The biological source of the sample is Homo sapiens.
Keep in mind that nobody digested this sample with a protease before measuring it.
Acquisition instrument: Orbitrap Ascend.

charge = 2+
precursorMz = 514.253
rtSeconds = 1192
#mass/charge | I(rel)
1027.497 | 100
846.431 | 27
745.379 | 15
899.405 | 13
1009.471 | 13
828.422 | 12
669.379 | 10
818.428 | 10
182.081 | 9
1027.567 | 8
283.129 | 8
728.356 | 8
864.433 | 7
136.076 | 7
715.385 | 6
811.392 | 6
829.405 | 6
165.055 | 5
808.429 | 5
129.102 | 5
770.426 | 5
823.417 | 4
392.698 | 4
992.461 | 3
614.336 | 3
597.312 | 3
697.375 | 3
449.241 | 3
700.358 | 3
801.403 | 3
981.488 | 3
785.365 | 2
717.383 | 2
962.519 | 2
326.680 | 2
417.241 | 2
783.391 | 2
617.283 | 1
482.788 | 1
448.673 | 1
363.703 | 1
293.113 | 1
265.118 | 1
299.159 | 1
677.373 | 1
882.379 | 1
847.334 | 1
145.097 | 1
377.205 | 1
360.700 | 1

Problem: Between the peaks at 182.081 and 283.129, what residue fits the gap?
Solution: Between the peaks lies a gap of 101.048, matching threonine (T), for which the residue mass is 101.048.

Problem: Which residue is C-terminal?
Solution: Y, that is, tyrosine.

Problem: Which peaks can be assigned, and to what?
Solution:
* 182.081 = y1
* 283.129 = y2
* 785.365 = y6
* 899.405 = y7
* 614.336 = b5
* 745.379 = b6
* 846.431 = b7
* 265.118 = y2-H2O
* 882.379 = y7-NH3
* 597.312 = b5-NH3
* 299.159 = b5-NH3++
* 728.356 = b6-NH3
* 828.422 = b7-H2O
* 829.405 = b7-NH3
* 717.383 = a6
* 818.428 = a7
* 1027.497 = precursor
* 136.076 = Imm-Y

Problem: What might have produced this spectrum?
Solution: KNRTNMTY
Confidence: high

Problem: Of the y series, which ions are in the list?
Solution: y1, y2, y6 and y7.

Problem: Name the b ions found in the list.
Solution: b5, b6 and b7.

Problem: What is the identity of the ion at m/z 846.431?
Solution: The signal at m/z 846.431 corresponds to b7, namely the first 7 residues (KNRTNMT), charge 1+.